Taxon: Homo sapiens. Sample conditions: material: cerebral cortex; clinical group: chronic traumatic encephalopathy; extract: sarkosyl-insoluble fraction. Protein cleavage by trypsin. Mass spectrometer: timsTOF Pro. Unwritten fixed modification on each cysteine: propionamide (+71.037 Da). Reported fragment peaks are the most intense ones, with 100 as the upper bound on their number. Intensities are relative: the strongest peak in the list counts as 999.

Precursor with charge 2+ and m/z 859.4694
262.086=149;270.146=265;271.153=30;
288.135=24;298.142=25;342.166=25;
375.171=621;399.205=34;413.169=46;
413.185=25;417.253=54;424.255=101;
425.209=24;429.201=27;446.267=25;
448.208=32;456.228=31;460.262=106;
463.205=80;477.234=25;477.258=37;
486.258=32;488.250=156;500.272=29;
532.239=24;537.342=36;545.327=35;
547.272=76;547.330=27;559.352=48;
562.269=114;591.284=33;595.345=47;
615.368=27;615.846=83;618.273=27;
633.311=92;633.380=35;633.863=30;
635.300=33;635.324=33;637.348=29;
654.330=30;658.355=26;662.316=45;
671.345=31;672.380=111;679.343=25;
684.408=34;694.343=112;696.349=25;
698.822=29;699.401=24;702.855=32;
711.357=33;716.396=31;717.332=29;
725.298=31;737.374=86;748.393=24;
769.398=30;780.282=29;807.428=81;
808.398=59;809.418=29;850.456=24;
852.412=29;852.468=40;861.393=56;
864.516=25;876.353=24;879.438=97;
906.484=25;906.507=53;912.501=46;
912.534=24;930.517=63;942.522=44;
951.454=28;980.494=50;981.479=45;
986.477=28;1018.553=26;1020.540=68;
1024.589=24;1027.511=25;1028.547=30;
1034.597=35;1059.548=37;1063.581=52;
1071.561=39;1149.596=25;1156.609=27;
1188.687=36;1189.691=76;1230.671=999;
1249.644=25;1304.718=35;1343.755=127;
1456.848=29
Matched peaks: 448.208 y4, 547.272 y5 +V, 694.343 y6 +F, 807.428 y7 +L, 906.484 y8 +V, 1020.540 y9 +N, 1230.671 y11 +PL, 615.846 y11 2+, 1343.755 y12 +I, 672.380 y12 2+, 1456.848 y13 +L, 262.086 b2 +SC, 375.171 b3 +L, 488.250 b4 +I, 1024.589 b9, 460.262 a4, 850.456 p-H2O 2+, 424.255 internal PLNV, 537.342 internal PLNVL, 684.408 internal PLNVLF
What it could be:
- SCLIPLNVLFVEDGK - secure, 99%
Elemental formula: C78H128N18O23S | Calculated monoisotopic mass: 1716.9120 Da | Explained intensity: 48% | Backbone bonds with an ion: 9 of 14 | Measured neutral mass: 1716.924 Da | Cleavage: one end was not made by the enzyme | Residues the ladder does not order: S1-C2, P5-L6, E12-K15